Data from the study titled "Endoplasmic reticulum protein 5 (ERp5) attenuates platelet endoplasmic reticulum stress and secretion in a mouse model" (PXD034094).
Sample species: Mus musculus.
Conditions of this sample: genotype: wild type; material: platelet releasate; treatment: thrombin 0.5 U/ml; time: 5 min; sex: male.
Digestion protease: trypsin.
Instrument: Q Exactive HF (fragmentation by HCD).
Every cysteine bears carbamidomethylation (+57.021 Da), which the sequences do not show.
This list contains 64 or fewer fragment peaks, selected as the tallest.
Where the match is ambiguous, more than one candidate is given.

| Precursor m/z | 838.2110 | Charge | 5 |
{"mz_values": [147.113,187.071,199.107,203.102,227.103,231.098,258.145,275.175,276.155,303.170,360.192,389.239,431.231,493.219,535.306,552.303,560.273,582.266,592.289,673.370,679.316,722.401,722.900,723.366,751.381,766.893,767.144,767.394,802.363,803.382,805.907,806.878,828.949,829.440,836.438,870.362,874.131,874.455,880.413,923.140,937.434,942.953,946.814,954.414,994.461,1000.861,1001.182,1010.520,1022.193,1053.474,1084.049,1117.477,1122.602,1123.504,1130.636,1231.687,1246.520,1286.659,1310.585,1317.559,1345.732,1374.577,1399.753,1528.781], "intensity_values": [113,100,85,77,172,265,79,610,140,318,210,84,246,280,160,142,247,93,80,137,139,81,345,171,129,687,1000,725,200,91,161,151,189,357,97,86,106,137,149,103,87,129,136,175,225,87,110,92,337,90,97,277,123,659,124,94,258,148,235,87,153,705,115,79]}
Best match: AQVHVSEEGGEPEAM[Oxidation]LQVLGPKPALPEGTEDTAKEDAANR (confidence 90%)
Mods: oxidation on M15
Theoretical neutral mass: 4186.0124 Da
Explained intensity: 24%
Backbone bonds with an ion: 16 of 39
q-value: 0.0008
Protein match: Gelsolin (Gsn, P13020)
Location: 254-293
Measured neutral mass: 4186.019 Da
Identified fragments:
ion	m/z
y(3)	360.192
y(4)	431.231
b(5)	535.306
b(7)	751.381
y(15)++	802.363
y(24)+++	836.438
y(25)+++	874.131
y(8)	874.455
b(8)	880.413
y(26)+++	923.140
b(9)	937.434
y(18)++	942.953
y(27)+++	946.814
b(10)	994.461
y(29)+++	1022.193
y(21)++	1084.049
b(11)	1123.504